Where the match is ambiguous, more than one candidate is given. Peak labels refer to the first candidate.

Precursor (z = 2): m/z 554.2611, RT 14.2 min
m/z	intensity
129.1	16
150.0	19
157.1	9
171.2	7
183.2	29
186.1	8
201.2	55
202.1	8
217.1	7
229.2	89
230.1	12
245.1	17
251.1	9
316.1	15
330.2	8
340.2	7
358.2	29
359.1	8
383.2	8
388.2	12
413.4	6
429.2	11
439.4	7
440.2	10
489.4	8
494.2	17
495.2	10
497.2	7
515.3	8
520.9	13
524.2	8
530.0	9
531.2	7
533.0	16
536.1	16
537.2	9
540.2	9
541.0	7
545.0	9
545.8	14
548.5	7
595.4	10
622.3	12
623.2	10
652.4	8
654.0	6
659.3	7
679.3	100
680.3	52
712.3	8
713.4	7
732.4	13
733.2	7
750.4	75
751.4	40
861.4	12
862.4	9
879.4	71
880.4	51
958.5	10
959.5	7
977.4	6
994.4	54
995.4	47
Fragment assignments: 150.0 -> y_1 +M, 251.1 -> y_2 +T, 494.2 -> y_4 +RS, 622.3 -> y_5 +Q, 679.3 -> y_6 +G, 750.4 -> y_7 +A, 879.4 -> y_8 +E, 440.2 -> y_8^2, 994.4 -> y_9 +D, 229.2 -> b_2 +LD, 358.2 -> b_3 +E, 429.2 -> b_4 +A, 958.5 -> b_9, 732.4 -> y_7-18, 861.4 -> y_8-18, 977.4 -> y_9-17, 201.2 -> a_2, 330.2 -> a_3, 359.1 -> b_3 isotope, 680.3 -> y_6 isotope, 751.4 -> y_7 isotope, 880.4 -> y_8 isotope, 959.5 -> b_9 isotope
Rank 1: LDEAGQRSTM
Confidence in the match: 0.99
Modifications: none
Matched intensity: 63%
Specificity: one end was not made by the enzyme
Order not shown by the fragments: R7-S8

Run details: Sample from Sus scrofa domesticus. The study asks which proteins in seminal plasma extracellular vesicles relate to sperm motility in boars. Eight Duroc boars were split into high and low sperm motility groups (four each), and vesicle proteomes were compared by label-free LC-MS/MS alongside whole-transcriptome sequencing. Sample conditions: strain: Duroc; material: seminal plasma extracellular vesicles; method: nano-LC C18, Orbitrap Fusion Lumos, positive mode, data-dependent acquisition. The sample was digested using trypsin. Precursor fragmentation: HCD. Fragment tolerance: 0.5 m/z.